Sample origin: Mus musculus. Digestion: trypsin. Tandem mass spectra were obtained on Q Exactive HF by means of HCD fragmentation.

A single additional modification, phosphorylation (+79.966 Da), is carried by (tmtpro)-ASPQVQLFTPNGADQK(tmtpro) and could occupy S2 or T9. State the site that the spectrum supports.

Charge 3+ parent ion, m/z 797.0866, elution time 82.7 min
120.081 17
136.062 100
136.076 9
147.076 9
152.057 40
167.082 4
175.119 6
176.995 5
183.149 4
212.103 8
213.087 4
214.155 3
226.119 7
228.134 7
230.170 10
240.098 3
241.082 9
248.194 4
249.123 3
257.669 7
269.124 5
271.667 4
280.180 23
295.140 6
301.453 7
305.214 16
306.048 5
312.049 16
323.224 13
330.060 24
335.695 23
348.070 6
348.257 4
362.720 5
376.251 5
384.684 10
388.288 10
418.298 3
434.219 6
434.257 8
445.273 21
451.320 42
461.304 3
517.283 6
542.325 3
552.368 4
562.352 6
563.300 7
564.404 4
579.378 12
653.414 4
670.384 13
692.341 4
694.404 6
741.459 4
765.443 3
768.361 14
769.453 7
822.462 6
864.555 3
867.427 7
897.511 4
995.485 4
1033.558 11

The assignment to S2 agrees with b4 at 768.361, b5 at 867.427 and b6 at 995.485, while the assignment to T9 does not. The answer is S2, corresponding to (tmtpro)-AS(ph)PQVQLFTPNGADQK(tmtpro).

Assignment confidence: near certain
Ions assigned: 120.08 (immonium F), 269.12 (int. PNG), 305.21 (intact tag), 348.26 (a1), 376.25 (b1), 445.27 (b2-H3PO4), 451.32 (y1), 517.28 (y7++), 542.33 (b3-H3PO4), 562.35 (y2-NH3), 579.38 (y2), 670.38 (b4-H3PO4), 694.40 (y3), 765.44 (y4), 768.36 (b4), 769.45 (b5-H3PO4), 822.46 (y5), 867.43 (b5), 897.51 (b6-H3PO4), 995.49 (b6), 1033.56 (y7)